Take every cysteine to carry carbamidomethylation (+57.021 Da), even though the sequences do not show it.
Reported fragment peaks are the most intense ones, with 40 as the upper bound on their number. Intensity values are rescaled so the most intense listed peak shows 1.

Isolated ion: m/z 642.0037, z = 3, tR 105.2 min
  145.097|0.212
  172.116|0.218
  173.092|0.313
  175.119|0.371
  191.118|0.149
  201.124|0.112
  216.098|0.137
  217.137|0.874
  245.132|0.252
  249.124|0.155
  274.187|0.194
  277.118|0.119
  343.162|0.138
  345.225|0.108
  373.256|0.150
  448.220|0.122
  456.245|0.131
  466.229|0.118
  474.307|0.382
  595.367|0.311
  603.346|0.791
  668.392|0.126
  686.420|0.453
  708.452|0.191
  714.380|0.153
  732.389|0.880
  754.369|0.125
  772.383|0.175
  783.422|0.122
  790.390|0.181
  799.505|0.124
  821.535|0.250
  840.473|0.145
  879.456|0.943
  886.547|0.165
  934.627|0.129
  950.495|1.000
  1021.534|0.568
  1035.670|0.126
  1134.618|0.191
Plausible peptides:
1. ATSTLTSQLAAFEETVVR, 99%
PTMs: none
Formula: C83H138N22O30
Calculated mass: 1922.9949 Da
Mass error: -2.9 ppm
Bond coverage: 11 of 17
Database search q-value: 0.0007
Source protein: Apolipoprotein acyltransferase (F7D13_14795, A0ABX6EM46)
Position in protein: 762-779
Precursor neutral mass: 1922.989 Da
Residues whose order the peaks leave open: A1-T2, S3-Q8
Labelled peaks:
145.097  a2
173.092  b2
175.119  y1
201.124  int. TV
216.098  int. SQ
249.124  int. FE-CO
274.187  y2
277.118  int. FE
343.162  b4-H2O
373.256  y3
456.245  b5-H2O
474.307  y4
603.346  y5
714.380  y6-H2O
732.389  y6
772.383  b8-H2O
790.390  b8
879.456  y7
950.495  y8
1021.534  y9
1134.618  y10

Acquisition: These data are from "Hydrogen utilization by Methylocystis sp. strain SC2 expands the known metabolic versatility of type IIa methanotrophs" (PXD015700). The sample originates from Methylocystis hydrogenophila. Sample conditions: strain: SC2; material: cells. Protein digestion was performed with trypsin. The peptides were measured on Q Exactive.